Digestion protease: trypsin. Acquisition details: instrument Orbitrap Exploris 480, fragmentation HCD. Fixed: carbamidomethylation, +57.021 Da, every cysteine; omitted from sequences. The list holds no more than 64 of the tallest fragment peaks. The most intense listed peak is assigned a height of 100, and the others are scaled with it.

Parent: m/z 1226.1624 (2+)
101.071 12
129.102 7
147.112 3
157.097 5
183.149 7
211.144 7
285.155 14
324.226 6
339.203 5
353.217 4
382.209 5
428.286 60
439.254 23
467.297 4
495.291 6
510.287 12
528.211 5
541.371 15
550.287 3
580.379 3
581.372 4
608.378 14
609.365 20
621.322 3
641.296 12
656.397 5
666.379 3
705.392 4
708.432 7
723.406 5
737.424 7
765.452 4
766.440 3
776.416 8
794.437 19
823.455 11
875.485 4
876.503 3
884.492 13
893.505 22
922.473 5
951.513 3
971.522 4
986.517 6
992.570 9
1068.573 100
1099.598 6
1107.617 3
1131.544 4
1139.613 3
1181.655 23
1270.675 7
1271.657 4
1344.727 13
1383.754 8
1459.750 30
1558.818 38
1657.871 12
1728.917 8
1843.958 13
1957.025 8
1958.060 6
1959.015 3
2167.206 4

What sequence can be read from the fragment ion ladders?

Since the precursor at m/z 1226.1624 has charge 2+, its neutral mass is 2450.310 Da.

Stepping through the y ions from the C-terminus, beginning from water plus a proton (19.018):
y1 147.112: +128.094 = K
y(n) 428.286: +281.174 = a gap (residues unknown)
y(n) 541.371: +113.085 = L/I
y(n) 656.397: +115.026 = D
y(n) 884.492: +228.095 = a gap that could be D + L/I, or E + V, or M + P, or N + N
y(n) 971.522: +87.030 = S
y(n) 1068.573: +97.051 = P
y(n) 1181.655: +113.082 = L/I
y(n) 1344.727: +163.072 = Y
y(n) 1459.750: +115.023 = D
y(n) 1558.818: +99.068 = V
y(n) 1657.871: +99.053 = V
y(n) 1728.917: +71.046 = A
y(n) 1843.958: +115.041 = D
y(n) 1957.025: +113.067 = L/I
From: last y ion; to: whole peptide (MH+); difference: 494.29 = a gap (residues unknown)

b ions: N-terminus first, starting mass one proton (1.007):
b(n) 157.097: +156.090 = a gap that could be R, or G + V
b(n) 285.155: +128.058 = Q
b(n) 382.209: +97.054 = P
b(n) 495.291: +113.082 = L/I
b(n) 608.378: +113.087 = L/I
b(n) 723.406: +115.028 = D
b(n) 794.437: +71.031 = A
b(n) 893.505: +99.068 = V
b(n) 992.570: +99.065 = V
b(n) 1107.617: +115.047 = D
b(n) 1270.675: +163.058 = Y
b(n) 1383.754: +113.079 = L/I

Together the steps give [156.090 Da]QPLLDAVVDYLPS[228.095 Da]DL[281.174 Da]K, with each open stretch written as its mass. Read L as L or I.

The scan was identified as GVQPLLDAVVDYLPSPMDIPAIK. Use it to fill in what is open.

GV weighs 156.090, for the gap of 156.090.
PM weighs 228.093, for the gap of 228.095.
PAI weighs 281.174, for the gap of 281.174.
The whole peptide comes to 2450.313 Da, against 2450.310 measured.

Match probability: 99%
Annotation:
- 101.071: immonium Q
- 129.102: a2
- 147.112: y1
- 157.097: b2
- 183.149: int(PL-CO)
- 211.144: int(PL)
- 285.155: b3
- 324.226: int(PLL)
- 339.203: int(QPL)
- 382.209: b4
- 428.286: y4
- 439.254: int(PLLD)
- 467.297: a5
- 495.291: b5
- 528.211: int(PSPMD)
- 541.371: y5
- 580.379: a6
- 608.378: b6
- 641.296: int(PSPMDI)
- 656.397: y6
- 705.392: b7-H2O
- 723.406: b7
- 766.440: a8
- 776.416: b8-H2O
- 794.437: b8
- 875.485: b9-H2O
- 884.492: y8
- 893.505: b9
- 922.473: y17++
- 971.522: y9
- 992.570: b10
- 1068.573: y10
- 1107.617: b11
- 1139.613: y21-NH3++
- 1181.655: y11
- 1270.675: b12
- 1344.727: y12
- 1383.754: b13
- 1459.750: y13
- 1558.818: y14
- 1657.871: y15
- 1728.917: y16
- 1843.958: y17
- 1957.025: y18
- 2167.206: y20